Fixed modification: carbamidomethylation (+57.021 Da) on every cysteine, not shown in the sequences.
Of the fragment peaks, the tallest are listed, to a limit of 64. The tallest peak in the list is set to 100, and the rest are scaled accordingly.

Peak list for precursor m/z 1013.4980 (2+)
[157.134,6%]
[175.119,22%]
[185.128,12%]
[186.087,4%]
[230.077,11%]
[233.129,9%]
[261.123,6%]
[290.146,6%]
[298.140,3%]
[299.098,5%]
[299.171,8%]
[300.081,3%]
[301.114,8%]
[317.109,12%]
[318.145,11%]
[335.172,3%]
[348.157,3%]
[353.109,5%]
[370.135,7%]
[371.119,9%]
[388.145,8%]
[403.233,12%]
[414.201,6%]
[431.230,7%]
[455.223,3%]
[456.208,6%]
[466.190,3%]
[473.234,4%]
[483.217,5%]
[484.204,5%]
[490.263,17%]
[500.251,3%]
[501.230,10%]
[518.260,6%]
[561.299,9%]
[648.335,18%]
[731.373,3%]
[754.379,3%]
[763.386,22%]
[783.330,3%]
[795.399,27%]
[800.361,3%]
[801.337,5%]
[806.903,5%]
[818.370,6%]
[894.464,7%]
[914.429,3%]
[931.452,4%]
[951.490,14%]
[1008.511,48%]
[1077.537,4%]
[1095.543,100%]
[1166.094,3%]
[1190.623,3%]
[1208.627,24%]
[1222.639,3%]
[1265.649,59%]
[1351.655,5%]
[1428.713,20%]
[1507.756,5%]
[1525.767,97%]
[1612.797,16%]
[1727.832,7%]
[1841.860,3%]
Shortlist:
* IANDSPYGLSGGVFSASLDR [secure, 99%]
Mods: none; Theoretical neutral mass: 2024.9803 Da; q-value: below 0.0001; From protein: Aldehyde dehydrogenase (FRAAL0315, Q0RTV7); Location: 418-437
Peaks accounted for: 157.13 = a2 | 175.12 = y1 | 185.13 = b2 | 186.09 = int AN | 230.08 = int ND | 233.13 = int PY-CO | 261.12 = int PY | 290.15 = y2 | 299.10 = int NDS-H2O | 299.17 = b3 | 301.11 = int AND | 317.11 = int NDS | 318.15 = int PYG | 348.16 = int SPY | 388.15 = int ANDS | 403.23 = y3 | 414.20 = b4 | 431.23 = int PYGL | 473.23 = y4-NH3 | 483.22 = b5-H2O | 484.20 = b5-NH3 | 490.26 = y4 | 501.23 = b5 | 518.26 = int PYGLS | 561.30 = y5 | 648.34 = y6 | 754.38 = y15-H2O^2 | 763.39 = y15^2 | 795.40 = y7 | 800.36 = b8-H2O | 801.34 = b8-NH3 | 806.90 = y16^2 | 818.37 = b8 | 894.46 = y8 | 914.43 = b9-NH3 | 931.45 = b9 | 951.49 = y9 | 1008.51 = y10 | 1077.54 = y11-H2O | 1095.54 = y11 | 1190.62 = y12-H2O | 1208.63 = y12 | 1265.65 = y13 | 1428.71 = y14 | 1507.76 = y15-H2O | 1525.77 = y15 | 1612.80 = y16 | 1727.83 = y17 | 1841.86 = y18

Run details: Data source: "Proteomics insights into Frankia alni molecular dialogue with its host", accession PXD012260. This sample is of Frankia alni ACN14a origin. Sample conditions: strain: ACN14a. The digestion used trypsin. MS used: Q Exactive.